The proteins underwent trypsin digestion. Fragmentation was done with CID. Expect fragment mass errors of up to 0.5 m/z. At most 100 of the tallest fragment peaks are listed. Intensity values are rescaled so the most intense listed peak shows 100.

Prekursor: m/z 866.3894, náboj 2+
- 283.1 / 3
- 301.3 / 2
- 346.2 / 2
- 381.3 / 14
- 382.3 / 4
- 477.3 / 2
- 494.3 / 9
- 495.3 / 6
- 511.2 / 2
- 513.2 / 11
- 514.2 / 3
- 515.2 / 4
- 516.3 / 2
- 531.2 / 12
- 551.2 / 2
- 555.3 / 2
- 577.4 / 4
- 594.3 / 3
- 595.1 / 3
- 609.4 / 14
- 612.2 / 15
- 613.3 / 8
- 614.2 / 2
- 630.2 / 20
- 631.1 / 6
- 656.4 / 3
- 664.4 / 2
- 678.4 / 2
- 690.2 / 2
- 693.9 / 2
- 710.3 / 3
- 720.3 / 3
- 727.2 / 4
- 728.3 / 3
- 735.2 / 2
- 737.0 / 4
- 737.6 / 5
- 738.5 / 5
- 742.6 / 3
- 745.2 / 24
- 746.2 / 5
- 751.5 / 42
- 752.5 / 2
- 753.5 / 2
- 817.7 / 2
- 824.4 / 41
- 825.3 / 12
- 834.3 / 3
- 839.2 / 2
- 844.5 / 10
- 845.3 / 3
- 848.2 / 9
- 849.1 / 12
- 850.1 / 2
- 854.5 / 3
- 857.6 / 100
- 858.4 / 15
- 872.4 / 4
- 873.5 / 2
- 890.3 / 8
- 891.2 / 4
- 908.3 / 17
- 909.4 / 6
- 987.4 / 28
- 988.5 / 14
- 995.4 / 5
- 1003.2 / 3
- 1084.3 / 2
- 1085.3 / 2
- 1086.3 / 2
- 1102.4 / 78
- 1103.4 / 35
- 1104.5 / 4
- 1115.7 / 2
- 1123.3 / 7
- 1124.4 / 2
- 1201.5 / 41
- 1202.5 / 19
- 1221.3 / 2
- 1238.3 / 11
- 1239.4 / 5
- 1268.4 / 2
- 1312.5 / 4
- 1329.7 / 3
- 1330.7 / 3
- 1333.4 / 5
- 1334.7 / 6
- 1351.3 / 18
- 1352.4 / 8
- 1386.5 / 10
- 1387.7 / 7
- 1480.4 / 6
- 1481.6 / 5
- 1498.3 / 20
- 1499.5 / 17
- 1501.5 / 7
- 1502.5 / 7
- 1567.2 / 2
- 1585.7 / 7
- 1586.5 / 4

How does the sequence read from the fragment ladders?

The precursor, m/z 866.3894 with charge state 2+, has neutral mass 1730.764 Da.

Reading the y ions from the C-terminus, with water plus a proton (19.018) as the start:
y? 381.3: +362.3 = residues left unassigned
y? 609.4: +228.1 = perhaps D + L/I, or E + V, or M + P, or N + N (order unknown)
y? 824.4: +215.0 = perhaps K/Q + S, or N + T (order unknown)
y? 987.4: +163.0 = Y
y? 1102.4: +115.0 = D
y? 1201.5: +99.1 = V
y? 1329.7: +128.2 = K/Q
y? 1386.5: +56.8 = G
Difference between MH+ and the last y ion: 345.3 = residues left unassigned

Reading the b ions from the N-terminus, with a proton (1.007) as the start:
b? 346.2: +345.2 = residues left unassigned
b? 531.2: +185.0 = perhaps A + N, or G + K/Q (order unknown)
b? 630.2: +99.0 = V
b? 745.2: +115.0 = D
b? 908.3: +163.1 = Y
b? 995.4: +87.1 = S
b? 1123.3: +127.9 = K/Q
b? 1238.3: +115.0 = D
b? 1585.7: +347.4 = residues left unassigned
Interval from the last b ion to the full peptide (MH+ less H2O): 128.1 = K/Q

From b 1238.3, y 381.3 and the neutral mass: 113.2 = L/I
From b 1585.7, y 381.3 and the neutral mass: 234.2 = residues left unassigned

So far the sequence reads (345.2 Da)G(K/Q)VDYS(K/Q)DL(234.2 Da)(K/Q), with masses in place of the unread parts. Each L may be isoleucine.

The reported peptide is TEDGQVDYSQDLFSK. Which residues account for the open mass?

TED weighs 345.117, for the gap of 345.2.
FS weighs 234.100, for the gap of 234.2.
Calculated mass 1730.764 Da; observed 1730.764 Da.

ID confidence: near certain
Identified fragments:
346.2  b3+
381.3  y3+
382.3  y3+ M+1
494.3  y4+ or y8++
513.2  b5-H2O+
531.2  b5+
609.4  y5+
612.2  b6-H2O+
630.2  b6+
631.1  b6+ M+1
693.9  y12++
720.3  y6-NH3+
727.2  b7-H2O+
745.2  b7+
746.2  b7+ M+1
751.5  y13++
824.4  y7+
825.3  y7+ M+1
857.6  precursor-H2O++
890.3  b8-H2O+
908.3  b8+
909.4  b8+ M+1
987.4  y8+
988.5  y8+ M+1
995.4  b9+
1102.4  y9+
1103.4  y9+ M+1
1123.3  b10+
1124.4  b10+ M+1
1201.5  y10+
1202.5  y10+ M+1
1221.3  b11-NH3+
1238.3  b11+
1239.4  b11+ M+1
1312.5  y11-NH3+
1329.7  y11+
1333.4  b12-H2O+
1386.5  y12+
1387.7  y12+ M+1
1585.7  b14+
1586.5  b14+ M+1